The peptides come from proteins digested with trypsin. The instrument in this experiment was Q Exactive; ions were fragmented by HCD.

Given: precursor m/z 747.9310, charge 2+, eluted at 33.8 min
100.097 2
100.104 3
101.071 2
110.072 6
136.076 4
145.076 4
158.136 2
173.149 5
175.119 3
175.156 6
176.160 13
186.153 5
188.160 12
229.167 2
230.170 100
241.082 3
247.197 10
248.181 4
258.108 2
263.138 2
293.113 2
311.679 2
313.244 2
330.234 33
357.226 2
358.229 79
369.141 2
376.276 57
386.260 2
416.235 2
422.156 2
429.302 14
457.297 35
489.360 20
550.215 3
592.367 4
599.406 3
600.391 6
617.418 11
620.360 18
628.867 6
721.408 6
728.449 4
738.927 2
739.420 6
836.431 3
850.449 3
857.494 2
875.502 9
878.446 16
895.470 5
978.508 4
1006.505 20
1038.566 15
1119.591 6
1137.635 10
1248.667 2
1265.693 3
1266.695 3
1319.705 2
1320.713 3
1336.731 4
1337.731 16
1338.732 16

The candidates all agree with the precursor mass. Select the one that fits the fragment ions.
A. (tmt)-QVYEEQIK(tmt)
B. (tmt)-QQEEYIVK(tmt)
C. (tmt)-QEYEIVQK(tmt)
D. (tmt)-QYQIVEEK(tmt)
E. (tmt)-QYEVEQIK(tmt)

A. Counting the matched b and y ions gives 12 for A, 4 for B, 4 for C, 4 for D and 8 for E.

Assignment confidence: confident, 99%
Labelled peaks:
- 101.071: imm(Q)
- 136.076: imm(Y)
- 230.170: whole tag
- 258.108: int(EQ)
- 263.138: int(VY)
- 293.113: int(YE)
- 330.234: a1
- 358.229: b1
- 376.276: y1
- 422.156: int(YEE)
- 429.302: a2
- 457.297: b2
- 489.360: y2
- 550.215: int(YEEQ)
- 592.367: a3
- 599.406: y3-H2O
- 600.391: y3-NH3
- 617.418: y3
- 620.360: b3
- 728.449: y4-H2O
- 738.927: prec-H2O++
- 739.420: prec-NH3++
- 850.449: a5
- 857.494: y5-H2O
- 875.502: y5
- 878.446: b5
- 978.508: a6
- 1006.505: b6
- 1038.566: y6
- 1119.591: b7
- 1137.635: y7